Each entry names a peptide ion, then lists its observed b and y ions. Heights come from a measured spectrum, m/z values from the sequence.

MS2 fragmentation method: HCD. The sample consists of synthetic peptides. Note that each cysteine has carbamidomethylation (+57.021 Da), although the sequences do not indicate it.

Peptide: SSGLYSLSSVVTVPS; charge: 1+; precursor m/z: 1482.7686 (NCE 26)
203.103 4 y2
345.177 8 b4
508.240 29 b5
595.272 21 b6
708.356 67 b7
795.388 52 b8
882.420 27 b9
981.489 77 b10
1080.557 100 b11
1181.605 33 b12
1280.673 38 b13

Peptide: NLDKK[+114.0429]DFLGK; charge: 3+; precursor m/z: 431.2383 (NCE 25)
147.113 6 y1
204.134 24 y2
228.134 9 b2
317.218 14 y3
411.229 2 y6^2+
464.287 17 y4
475.277 10 y7^2+
532.790 100 y8^2+
573.301 4 b9^2+
579.314 16 y5
589.332 56 y9^2+
821.452 4 y6

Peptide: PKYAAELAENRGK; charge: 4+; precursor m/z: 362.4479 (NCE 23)
147.113 4 y1
204.134 2 y2
225.458 1 y6^3+
226.155 8 b2
230.631 3 b4^2+
237.643 14 y4^2+
263.152 9 y7^3+
266.150 8 b5^2+
302.164 13 y5^2+
329.845 3 y9^3+
330.671 12 b6^2+
337.683 100 y6^2+
360.235 2 y3
387.213 5 b7^2+
389.218 4 b3
394.225 92 y7^2+
434.226 4 b12^3+
450.577 11 y12^3+
458.746 33 y8^2+
460.255 8 b4
474.278 14 y4
494.265 13 y9^2+
529.783 4 y10^2+
531.293 7 b5
544.275 4 b10^2+
603.321 18 y5
611.315 2 y11^2+
660.335 15 b6
674.358 19 y6
675.362 6 y12^2+
773.419 2 b7

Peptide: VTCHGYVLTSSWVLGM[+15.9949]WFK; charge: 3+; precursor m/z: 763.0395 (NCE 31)
147.113 14 y1
201.123 4 b2
294.181 18 y2
361.154 4 b3
399.204 4 y6^2+
409.187 2 b7^2+
448.739 2 y7^2+
465.729 6 b8^2+
480.261 19 y3
498.213 6 b4
516.253 10 b9^2+
555.234 6 b5
603.285 1 b11^2+
627.296 9 y4
684.317 100 y5
696.324 4 b12^2+
718.298 29 b6
745.858 2 b13^2+
797.401 99 y6
817.366 46 b7
896.470 51 y7
930.450 33 b8
1031.498 11 b9
1082.549 19 y8
1118.530 8 b10
1205.562 14 b11
1256.613 5 y10
1357.661 1 y11
1391.641 4 b12
1490.710 1 b13

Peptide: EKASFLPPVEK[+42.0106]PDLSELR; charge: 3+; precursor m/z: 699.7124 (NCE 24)
258.145 2 b2
282.145 3 b5^2+
288.203 4 y2
387.213 5 b7^2+
415.224 42 y7^2+
417.246 2 y3
435.740 5 b8^2+
485.274 2 b9^2+
500.277 14 y8^2+
504.278 5 y4
563.282 2 b5
564.798 3 y9^2+
617.362 6 y5
634.848 18 b11^2+
662.859 7 y11^2+
676.366 26 b6
711.385 100 y12^2+
732.389 5 y6
767.927 2 y13^2+
773.419 4 b7
829.441 93 y7
920.496 1 y16^2+
969.540 9 b9
999.547 9 y8
1098.583 8 b10
1128.589 13 y9
1227.658 2 y10
1268.688 12 b11
1324.711 5 y11

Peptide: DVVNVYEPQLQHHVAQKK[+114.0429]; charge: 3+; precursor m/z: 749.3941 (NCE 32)
215.103 49 b2
261.156 14 y1
314.171 16 b3
389.251 19 y2
428.214 18 b4
481.270 2 y7^2+
517.309 6 y3
527.282 10 b5
588.346 17 y4
601.841 4 y9^2+
665.871 2 y10^2+
687.415 7 y5
714.397 100 y11^2+
778.918 11 y12^2+
824.474 15 y6
860.450 45 y13^2+
865.436 2 b15^2+
909.984 13 y14^2+
961.533 15 y7
967.006 14 y15^2+
1016.540 4 y16^2+
1089.591 5 y8
1202.675 7 y9
1330.734 2 y10
1427.787 17 y11
1556.829 1 y12

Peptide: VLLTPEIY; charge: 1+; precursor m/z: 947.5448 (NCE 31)
182.081 8 y1
213.160 51 b2
295.165 35 y2
326.244 30 b3
424.208 4 y3
427.292 25 b4
521.261 100 y4
524.344 4 b5
622.308 16 y5
653.387 9 b6
766.471 3 b7

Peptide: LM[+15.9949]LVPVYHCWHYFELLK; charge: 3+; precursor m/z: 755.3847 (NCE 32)
147.113 13 y1
260.197 10 y2
261.127 78 b2
373.281 7 y3
374.211 56 b3
473.279 8 b4
502.324 5 y4
648.316 3 y9^2+
649.392 5 y5
716.845 13 y10^2+
798.377 20 y11^2+
812.455 7 y6
847.911 3 y12^2+
896.437 100 y13^2+
945.972 16 y14^2+
949.514 9 y7
1002.514 14 y15^2+
1135.594 10 y8
1295.624 10 y9
1432.683 5 y10
1595.746 2 y11

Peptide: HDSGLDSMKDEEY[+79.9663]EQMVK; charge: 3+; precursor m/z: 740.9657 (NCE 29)
147.113 52 y1
246.181 36 y2
253.093 100 b2
340.125 8 b3
377.222 14 y3
397.147 8 b4
505.280 20 y4
510.231 13 b5
543.730 41 b10^2+
608.251 26 b11^2+
625.258 56 b6
634.323 14 y5
672.772 14 b12^2+
689.783 39 y10^2+
712.290 42 b7
794.287 22 b13^2+
798.820 41 y12^2+
843.330 46 b8
856.333 13 y13^2+
858.808 29 b14^2+
877.353 30 y6
922.838 53 b15^2+
941.386 11 y15^2+
984.902 77 y16^2+
1006.395 25 y7
1042.415 58 y17^2+
1135.438 11 y8
1250.465 52 y9
1378.560 12 y10

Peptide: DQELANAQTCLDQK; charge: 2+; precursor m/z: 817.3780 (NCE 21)
147.113 8 y1
244.093 33 b2
275.171 19 y2
373.135 74 b3
390.198 33 y3
482.232 1 y8^2+
486.219 54 b4
503.282 15 y4
539.253 6 y9^2+
557.257 48 b5
631.314 7 y11^2+
663.313 24 y5
671.299 14 b6
695.835 20 y12^2+
742.337 28 b7
764.361 55 y6
870.395 15 b8
892.419 50 y7
963.456 51 y8
971.443 10 b9
1077.499 100 y9
1148.536 88 y10
1244.558 12 b11
1261.620 36 y11
1359.584 6 b12
1390.663 16 y12
1487.643 5 b13

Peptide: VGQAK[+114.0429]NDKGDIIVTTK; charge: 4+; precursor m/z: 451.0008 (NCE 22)
147.113 4 y1
157.097 2 b2
224.642 7 y4^2+
248.160 7 y2
281.184 4 y5^2+
285.156 4 b3
349.208 30 y3
356.193 2 b4
376.520 2 b10^3+
414.214 1 b11^3+
448.277 76 y4
482.603 1 y12^3+
506.283 2 y13^3+
548.969 2 y14^3+
561.361 9 y5
564.276 29 b10^2+
567.976 11 y15^3+
602.333 5 y11^2+
620.818 100 b11^2+
677.360 22 b12^2+
758.920 2 y13^2+

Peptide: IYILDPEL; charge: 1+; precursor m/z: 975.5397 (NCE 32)
261.145 5 y2
277.155 100 b2
358.197 79 y3
390.239 36 b3
473.224 14 y4
503.323 2 b4
618.350 4 b5
844.445 1 b7

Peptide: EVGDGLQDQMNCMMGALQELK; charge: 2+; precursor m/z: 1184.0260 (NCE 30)
147.113 11 y1
260.197 27 y2
389.239 21 y3
517.298 53 y4
571.272 7 b6
630.382 52 y5
699.331 6 b7
701.419 31 y6
758.441 100 y7
889.481 58 y8
1020.522 39 y9
1180.552 51 y10
1294.595 71 y11
1425.636 43 y12
1553.694 20 y13
1668.721 38 y14